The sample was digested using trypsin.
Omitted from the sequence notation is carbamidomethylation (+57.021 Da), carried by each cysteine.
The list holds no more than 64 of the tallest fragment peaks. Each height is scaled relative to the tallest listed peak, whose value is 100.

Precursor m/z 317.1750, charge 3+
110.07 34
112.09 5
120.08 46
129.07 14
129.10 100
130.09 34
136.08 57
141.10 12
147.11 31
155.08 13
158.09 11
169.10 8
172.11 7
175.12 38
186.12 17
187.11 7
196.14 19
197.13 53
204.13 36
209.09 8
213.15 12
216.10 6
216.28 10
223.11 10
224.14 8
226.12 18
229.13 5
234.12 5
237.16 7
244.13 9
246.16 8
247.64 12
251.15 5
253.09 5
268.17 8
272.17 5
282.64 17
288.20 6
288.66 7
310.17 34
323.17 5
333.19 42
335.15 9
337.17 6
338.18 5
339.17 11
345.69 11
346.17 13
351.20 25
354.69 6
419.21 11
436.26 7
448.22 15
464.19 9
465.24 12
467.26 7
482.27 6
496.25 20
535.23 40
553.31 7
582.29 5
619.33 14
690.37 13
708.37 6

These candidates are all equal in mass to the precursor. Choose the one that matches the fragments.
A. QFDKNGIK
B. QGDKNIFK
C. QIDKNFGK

Final answer: C, QIDKNFGK. A count of matched b and y ions gives 1 for A, 2 for B and 6 for C.

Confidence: almost certain, 99%
Ions assigned:
mz,ion
120.08,Imm-F
129.10,y1-H2O
130.09,y1-NH3
147.11,y1
186.12,y2-H2O
187.11,y2-NH3
204.13,y2
224.14,b2-H2O
288.66,y5-NH3^2
339.17,b3-H2O
346.17,y6-NH3^2
351.20,y3
354.69,y6^2
448.22,y4-NH3
465.24,y4
467.26,b4-H2O
582.29,b5-NH3
708.37,y6